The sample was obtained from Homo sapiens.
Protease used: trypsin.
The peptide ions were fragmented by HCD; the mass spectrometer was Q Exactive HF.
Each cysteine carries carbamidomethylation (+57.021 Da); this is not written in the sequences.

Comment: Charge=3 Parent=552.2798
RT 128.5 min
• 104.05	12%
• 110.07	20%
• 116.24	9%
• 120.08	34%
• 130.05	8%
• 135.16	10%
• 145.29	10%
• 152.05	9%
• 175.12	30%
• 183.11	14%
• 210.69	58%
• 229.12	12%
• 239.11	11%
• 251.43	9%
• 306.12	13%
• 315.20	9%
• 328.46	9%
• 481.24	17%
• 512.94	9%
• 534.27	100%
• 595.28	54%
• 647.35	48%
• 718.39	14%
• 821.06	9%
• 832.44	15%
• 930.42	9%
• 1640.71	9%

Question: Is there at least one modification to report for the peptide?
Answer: None to report.

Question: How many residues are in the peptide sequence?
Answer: 14 amino acid residues.

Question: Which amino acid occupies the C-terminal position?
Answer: The residue is arginine (R).

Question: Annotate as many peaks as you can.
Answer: 175.12 y1, 534.27 y4, 647.35 y5, 718.39 y6, 832.44 y7, 239.11 b2, 481.24 b4, 595.28 b5, 229.12 internal LD, 104.05 immonium M, 110.07 immonium H

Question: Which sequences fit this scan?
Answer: HTEINLDNAIDMIR, probability 99%

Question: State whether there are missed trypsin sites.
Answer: No site was missed.

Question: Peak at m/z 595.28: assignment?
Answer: For m/z 595.28, the assignment is b5: the first 5 residues (HTEIN), charge 1+.

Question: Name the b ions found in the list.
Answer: b2, b4 and b5.